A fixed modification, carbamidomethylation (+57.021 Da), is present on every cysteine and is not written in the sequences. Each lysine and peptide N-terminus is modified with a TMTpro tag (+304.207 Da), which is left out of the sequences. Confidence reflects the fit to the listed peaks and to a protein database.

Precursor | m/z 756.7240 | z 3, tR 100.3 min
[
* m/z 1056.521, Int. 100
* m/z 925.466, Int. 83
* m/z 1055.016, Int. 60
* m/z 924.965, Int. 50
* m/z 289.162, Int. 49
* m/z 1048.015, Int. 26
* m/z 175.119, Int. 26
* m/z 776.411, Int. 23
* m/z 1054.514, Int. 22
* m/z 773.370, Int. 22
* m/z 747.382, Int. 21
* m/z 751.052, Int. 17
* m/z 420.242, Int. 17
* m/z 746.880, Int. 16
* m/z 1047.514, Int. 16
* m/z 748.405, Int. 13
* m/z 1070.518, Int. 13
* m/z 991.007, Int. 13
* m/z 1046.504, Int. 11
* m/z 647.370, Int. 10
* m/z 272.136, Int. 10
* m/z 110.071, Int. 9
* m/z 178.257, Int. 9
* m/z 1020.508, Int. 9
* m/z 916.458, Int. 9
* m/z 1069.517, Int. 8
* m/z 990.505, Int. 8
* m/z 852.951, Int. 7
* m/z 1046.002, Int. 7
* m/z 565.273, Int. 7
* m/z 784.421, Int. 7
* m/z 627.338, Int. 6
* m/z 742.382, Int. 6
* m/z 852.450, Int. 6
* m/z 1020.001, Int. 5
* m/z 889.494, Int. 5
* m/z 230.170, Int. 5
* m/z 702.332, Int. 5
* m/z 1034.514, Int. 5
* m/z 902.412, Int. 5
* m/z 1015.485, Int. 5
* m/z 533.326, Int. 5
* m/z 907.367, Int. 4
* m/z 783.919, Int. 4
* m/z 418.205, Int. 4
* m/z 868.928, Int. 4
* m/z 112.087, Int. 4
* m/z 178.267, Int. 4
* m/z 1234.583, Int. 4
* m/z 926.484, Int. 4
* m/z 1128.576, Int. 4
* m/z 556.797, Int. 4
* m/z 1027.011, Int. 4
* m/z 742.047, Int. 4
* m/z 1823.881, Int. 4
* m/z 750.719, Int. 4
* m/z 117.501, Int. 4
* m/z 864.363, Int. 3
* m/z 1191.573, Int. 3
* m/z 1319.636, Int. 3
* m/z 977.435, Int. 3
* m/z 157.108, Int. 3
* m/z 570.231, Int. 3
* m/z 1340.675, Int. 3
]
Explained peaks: none made
First choice: unassigned
Neutral mass: 2267.150 Da

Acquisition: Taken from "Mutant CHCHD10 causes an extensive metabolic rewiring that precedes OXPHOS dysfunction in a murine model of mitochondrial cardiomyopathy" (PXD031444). The material is from Mus musculus. Experimental condition: material: heart. The enzyme used for digestion was trypsin. Setup: Orbitrap Fusion Lumos, HCD.